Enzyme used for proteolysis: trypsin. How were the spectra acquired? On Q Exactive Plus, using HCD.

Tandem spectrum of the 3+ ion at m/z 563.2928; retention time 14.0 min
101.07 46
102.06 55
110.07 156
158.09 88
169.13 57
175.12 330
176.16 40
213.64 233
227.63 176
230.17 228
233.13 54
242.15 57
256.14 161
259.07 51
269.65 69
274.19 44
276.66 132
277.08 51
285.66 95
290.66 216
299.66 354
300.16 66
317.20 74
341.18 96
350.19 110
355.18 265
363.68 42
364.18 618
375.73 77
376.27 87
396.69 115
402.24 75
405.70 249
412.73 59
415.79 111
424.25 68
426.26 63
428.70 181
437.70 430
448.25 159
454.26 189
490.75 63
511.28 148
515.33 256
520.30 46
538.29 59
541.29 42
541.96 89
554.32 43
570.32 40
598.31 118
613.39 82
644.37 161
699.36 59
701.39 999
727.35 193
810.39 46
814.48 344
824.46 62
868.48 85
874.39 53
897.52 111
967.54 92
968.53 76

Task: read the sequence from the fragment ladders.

Precursor neutral mass is 1686.857 Da (m/z 563.2928, charge state 3+).

y ladder, read from the C-terminal end, beginning with water plus a proton (19.018):
y1 175.12: +156.10 = R
y2 274.19: +99.07 = V
y3 402.24: +128.05 = Q
y4 515.33: +113.09 = L/I
y5 644.37: +129.04 = E
y6 701.39: +57.02 = G
y7 814.48: +113.09 = L/I
What is left from the last y ion to MH+: 873.38 = unidentified residues

b series, reading in from the N-terminus, initial value a proton (1.007):
b1 317.20: +316.19 = S with the terminal +229.16
b2 454.26: +137.06 = H
b3 511.28: +57.02 = G
b4 598.31: +87.03 = S
b5 727.35: +129.04 = E
b6 874.39: +147.04 = M(+15.99)

The spectrum is assigned to [TMT6plex]-SHGSEM[Oxidation]IGELQVR, calculated mass 1686.856 Da. Caveat: nothing in these steps tells L from I.

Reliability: 99%
Peak identities: 701.39 is y6 | 364.18 is b5²⁺ | 437.70 is b6²⁺ | 299.66 is b4²⁺ | 814.48 is y7 | 175.12 is y1 | 355.18 is b5-H2O²⁺ | 515.33 is y4 | 230.17 is tag ion | 290.66 is b4-H2O²⁺ | 727.35 is b5 | 454.26 is b2 | 428.70 is b6-H2O²⁺ | 227.63 is b2²⁺ | 256.14 is b3²⁺ | 644.37 is y5 | 110.07 is imm(H) | 511.28 is b3 | 598.31 is b4 | 897.52 is y8-CH4SO | 541.96 is precursor-CH4SO³⁺ | 158.09 is y1-NH3 | 402.24 is y3 | 317.20 is b1 | 426.26 is a2 | 699.36 is a5 | 242.15 is int(LQ) | 102.06 is imm(E) | 874.39 is b6 | 259.07 is int(EM[Oxidation]-H2O) | 277.08 is int(EM[Oxidation]) | 101.07 is imm(Q) | 810.39 is b6-CH4SO | 274.19 is y2 | 570.32 is a4